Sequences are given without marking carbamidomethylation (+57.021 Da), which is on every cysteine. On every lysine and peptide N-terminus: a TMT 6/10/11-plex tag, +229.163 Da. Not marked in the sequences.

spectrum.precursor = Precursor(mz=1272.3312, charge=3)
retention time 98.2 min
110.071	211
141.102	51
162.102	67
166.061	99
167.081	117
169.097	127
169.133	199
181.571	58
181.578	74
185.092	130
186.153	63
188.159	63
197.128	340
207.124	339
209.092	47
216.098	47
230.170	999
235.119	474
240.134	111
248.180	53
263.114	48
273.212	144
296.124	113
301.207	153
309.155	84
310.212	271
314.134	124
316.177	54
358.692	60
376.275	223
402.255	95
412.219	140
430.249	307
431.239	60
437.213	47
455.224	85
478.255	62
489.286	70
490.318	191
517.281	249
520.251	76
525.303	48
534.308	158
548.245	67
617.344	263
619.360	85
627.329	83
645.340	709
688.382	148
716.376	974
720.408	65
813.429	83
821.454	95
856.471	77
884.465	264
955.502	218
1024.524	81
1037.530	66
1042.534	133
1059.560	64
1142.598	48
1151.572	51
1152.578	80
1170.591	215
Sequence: AESQAPAASQPSEPHPVLIPSININSETTENK
Confidence in the match: secure, 99%
Could also be: n/a
PTMs: only the fixed ones
Precursor mass error: -1.9 ppm
Matched intensity: 89%
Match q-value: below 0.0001
Fragment annotation: 110.071: imm(H), 141.102: internal AP-CO, 167.081: internal PS-H2O, 169.097: internal AP, 169.133: internal PV-CO, 185.092: internal PS, 197.128: internal PV, 207.124: internal PH-CO, 216.098: internal SQ, 230.170: cleaved tag, 235.119: internal PH, 240.134: internal APA, 273.212: a1, 296.124: internal PSE-H2O, 301.207: b1, 310.212: internal PVL, 314.134: internal PSE, 376.275: y1, 402.255: a2, 412.219: internal PSIN, 430.249: b2, 431.239: internal PHPV, 455.224: internal PAASQ, 489.286: a3, 490.318: y2, 517.281: b3, 525.303: internal PSINI, 548.245: internal PSEPH, 617.344: a4, 619.360: y3, 627.329: b4-H2O, 645.340: b4, 688.382: a5, 716.376: b5, 720.408: y4, 813.429: b6, 821.454: y5, 856.471: a7, 884.465: b7, 955.502: b8, 1024.524: b9-H2O, 1037.530: y7, 1042.534: b9, 1142.598: a10, 1151.572: y8, 1152.578: b10-H2O, 1170.591: b10

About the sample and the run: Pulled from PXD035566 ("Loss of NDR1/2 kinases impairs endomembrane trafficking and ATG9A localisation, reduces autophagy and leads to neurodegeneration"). Source species: Mus musculus. Conditions of this sample: strain: C57BL/6J background; material: hippocampus; time: postnatal day 20; extract: total proteome (phospho-enrichment flow-through), high-pH reversed-phase fraction; tmt mix: 5 control and 5 Ndr1/2 double knockout hippocampi; fraction: high-pH fraction 4. Protein digestion was performed with trypsin. MS2 spectra: HCD, acquired on Orbitrap Eclipse.